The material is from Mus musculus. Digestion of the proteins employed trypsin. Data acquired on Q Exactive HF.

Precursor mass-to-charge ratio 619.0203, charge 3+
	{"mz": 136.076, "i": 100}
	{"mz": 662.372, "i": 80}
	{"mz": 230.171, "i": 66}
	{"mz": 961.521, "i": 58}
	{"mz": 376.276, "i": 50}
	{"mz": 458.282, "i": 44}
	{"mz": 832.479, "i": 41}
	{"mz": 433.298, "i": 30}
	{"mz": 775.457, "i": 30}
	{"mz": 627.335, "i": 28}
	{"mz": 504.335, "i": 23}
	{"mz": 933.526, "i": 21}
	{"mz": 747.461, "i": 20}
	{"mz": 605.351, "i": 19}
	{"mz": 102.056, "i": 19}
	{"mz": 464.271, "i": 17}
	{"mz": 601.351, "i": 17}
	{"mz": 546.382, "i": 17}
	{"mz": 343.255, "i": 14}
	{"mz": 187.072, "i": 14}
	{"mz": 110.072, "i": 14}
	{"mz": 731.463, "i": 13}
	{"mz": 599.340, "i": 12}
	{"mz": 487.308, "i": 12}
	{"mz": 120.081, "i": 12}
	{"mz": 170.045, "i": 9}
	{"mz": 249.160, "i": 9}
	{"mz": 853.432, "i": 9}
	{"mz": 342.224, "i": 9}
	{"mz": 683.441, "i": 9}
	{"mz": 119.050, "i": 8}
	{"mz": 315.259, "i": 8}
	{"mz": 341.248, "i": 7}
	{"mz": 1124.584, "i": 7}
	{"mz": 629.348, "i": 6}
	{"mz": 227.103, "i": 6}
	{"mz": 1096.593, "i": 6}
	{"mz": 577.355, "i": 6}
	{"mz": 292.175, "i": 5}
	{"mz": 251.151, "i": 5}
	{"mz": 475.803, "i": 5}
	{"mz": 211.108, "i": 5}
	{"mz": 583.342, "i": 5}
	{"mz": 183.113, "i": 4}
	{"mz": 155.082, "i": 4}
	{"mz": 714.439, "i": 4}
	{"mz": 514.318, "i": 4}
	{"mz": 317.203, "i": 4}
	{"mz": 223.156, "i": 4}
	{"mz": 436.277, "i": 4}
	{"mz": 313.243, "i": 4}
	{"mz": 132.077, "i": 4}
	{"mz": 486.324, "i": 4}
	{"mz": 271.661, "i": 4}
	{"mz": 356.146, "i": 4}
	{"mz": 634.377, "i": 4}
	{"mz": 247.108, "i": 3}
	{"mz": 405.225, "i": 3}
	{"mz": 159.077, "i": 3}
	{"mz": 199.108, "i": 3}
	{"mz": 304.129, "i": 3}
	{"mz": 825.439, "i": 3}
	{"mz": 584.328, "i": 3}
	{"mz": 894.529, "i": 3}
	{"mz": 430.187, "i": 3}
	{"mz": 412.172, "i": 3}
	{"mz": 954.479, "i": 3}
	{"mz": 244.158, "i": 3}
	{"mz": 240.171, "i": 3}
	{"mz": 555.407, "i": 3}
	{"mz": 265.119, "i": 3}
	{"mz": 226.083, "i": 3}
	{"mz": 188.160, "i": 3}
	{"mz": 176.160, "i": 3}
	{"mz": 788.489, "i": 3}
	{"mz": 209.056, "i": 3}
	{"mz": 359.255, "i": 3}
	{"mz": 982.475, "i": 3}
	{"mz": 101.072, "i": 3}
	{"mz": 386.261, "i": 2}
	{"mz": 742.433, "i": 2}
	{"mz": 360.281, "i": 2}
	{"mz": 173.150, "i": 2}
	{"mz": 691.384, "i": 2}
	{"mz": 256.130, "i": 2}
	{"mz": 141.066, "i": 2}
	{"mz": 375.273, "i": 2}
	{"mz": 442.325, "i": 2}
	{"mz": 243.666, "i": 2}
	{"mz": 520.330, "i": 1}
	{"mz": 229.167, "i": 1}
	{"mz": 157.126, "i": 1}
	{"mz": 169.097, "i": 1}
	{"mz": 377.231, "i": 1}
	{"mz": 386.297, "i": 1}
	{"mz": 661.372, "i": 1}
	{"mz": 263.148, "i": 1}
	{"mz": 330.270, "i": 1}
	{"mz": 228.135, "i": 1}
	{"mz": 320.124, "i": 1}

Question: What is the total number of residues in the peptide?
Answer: Residues: 12.

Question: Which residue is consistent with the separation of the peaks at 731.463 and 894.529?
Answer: Peak-to-peak difference 163.066; matches tyrosine (Y), residue mass 163.063.

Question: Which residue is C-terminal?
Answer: K, lysine.

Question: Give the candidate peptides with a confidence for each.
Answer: (tmt)-LDFGIGEYINQK(tmt) [0.99]

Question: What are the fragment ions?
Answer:
136.076 → Y immonium
662.372 → b4
230.171 → cleaved tag
961.521 → b7
376.276 → y1
458.282 → b2
832.479 → b6
775.457 → b5
504.335 → y2
933.526 → a7
747.461 → a5
605.351 → b3
102.056 → E immonium
601.351 → y3-17
343.255 → b1
187.072 → int GE
731.463 → y4
487.308 → y2-17
120.081 → F immonium
315.259 → a1
1124.584 → b8
1096.593 → a8
577.355 → a3
714.439 → y4-17
486.324 → y2-18
634.377 → a4
159.077 → int GE-28
894.529 → y5
244.158 → y2-17^2
101.072 → Q immonium
228.135 → int IN
320.124 → int DFG